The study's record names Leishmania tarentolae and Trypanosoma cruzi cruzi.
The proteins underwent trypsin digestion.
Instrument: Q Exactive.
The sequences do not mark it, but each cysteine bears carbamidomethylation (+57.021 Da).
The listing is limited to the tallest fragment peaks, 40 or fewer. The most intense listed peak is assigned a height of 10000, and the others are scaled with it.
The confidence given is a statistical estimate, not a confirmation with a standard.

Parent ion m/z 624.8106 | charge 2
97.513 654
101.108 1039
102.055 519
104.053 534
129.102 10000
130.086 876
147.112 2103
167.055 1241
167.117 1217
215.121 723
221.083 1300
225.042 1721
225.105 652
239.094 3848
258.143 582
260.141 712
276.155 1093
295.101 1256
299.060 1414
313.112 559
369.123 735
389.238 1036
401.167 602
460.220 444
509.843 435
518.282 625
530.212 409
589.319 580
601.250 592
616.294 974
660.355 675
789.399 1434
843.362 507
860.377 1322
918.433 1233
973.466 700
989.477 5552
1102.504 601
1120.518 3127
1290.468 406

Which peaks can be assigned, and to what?
y1 147.112, y2 276.155, y3 389.238, y4 518.282, y5 589.319, y6 660.355, y7 789.399, y8 918.433, y9 989.477, y10 1120.518, b2 260.141, b4 460.220, b8 860.377, b9 973.466, b10 1102.504, y1-H2O 129.102, y1-NH3 130.086, y2-H2O 258.143, b8-NH3 843.362, a1 101.108, precursor-NH3++ 616.294, AEEA internal 401.167, immonium E 102.055, immonium M 104.053

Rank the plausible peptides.
KMAEEAAELEK
Posterior probability: 0.99

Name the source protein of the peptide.
ATP synthase subunit beta (C3747_137g85, A0A2V2WKF5, Trypanosoma cruzi), residues 495 to 505 (other genes whose proteins hold it: 1).

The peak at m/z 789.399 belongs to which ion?
The signal at m/z 789.399 is annotated y7: the last 7 residues (EAAELEK), charge 1+.

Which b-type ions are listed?
b2, b4, b8, b9 and b10.

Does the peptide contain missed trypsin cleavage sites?
The count is 1, after K1.